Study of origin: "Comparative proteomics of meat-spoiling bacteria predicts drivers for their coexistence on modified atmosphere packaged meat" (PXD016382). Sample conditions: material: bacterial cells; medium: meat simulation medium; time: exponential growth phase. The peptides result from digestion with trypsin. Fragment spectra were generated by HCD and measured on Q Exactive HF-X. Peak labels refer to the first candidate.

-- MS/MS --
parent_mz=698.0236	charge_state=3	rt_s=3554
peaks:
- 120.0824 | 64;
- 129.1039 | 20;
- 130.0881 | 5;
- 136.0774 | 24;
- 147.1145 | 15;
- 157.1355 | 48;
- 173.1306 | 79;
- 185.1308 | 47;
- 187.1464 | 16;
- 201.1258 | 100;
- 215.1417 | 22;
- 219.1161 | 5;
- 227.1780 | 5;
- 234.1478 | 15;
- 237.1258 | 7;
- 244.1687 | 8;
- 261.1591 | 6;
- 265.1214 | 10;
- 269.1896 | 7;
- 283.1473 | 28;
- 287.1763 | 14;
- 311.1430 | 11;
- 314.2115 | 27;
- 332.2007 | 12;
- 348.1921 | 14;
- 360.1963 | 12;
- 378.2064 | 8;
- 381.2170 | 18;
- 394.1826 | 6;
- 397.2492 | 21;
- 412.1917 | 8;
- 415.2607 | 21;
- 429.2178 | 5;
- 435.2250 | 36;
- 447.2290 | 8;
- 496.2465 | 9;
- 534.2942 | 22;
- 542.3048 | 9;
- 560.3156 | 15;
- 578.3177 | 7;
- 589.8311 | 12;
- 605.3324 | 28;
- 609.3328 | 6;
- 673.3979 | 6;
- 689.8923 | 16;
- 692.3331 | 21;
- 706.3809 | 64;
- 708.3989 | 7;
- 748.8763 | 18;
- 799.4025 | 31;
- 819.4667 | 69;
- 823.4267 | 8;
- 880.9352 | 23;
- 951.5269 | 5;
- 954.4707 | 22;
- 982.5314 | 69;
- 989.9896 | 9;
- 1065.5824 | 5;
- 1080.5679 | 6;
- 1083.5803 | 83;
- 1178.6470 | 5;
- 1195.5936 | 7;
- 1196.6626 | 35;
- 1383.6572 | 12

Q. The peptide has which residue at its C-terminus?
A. Lysine, K.

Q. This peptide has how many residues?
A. Residue count: 18.

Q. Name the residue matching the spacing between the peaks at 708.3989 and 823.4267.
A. The gap amounts to 115.0278; the matching residue is aspartate (D) at residue mass 115.0269.

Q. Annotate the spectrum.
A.
147.11: y1
234.15: y2
381.22: y3
496.25: y4
609.33: y5
708.40: y6
823.43: y7
951.53: y8
1080.57: y9
1195.59: y10
1383.66: y12
692.33: y12²⁺
748.88: y13²⁺
799.40: y14²⁺
880.94: y15²⁺
954.47: y16²⁺
989.99: y17²⁺
185.13: b2
332.20: b3
129.10: y1-H2O
130.09: y1-NH3
157.14: a2
360.20: int YTL-H2O
378.21: int YTL
394.18: int FYT-H2O
412.19: int FYT
120.08: F immonium
136.08: Y immonium

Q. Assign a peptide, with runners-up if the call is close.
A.
* LAFYTLGMDEKDVLDFSK (0.99)
Likely co-fragmented peptide: SLLTYLTAVSSNK, 2+, precursor 698.90. Ions: b2 201.13, y2 261.16, b3 314.21, y3 348.19, b4 415.26, y4 435.23, y5 534.29, y6 605.33, y7 706.38, y8 819.47, y9 982.53, y10 1083.58, y11 1196.66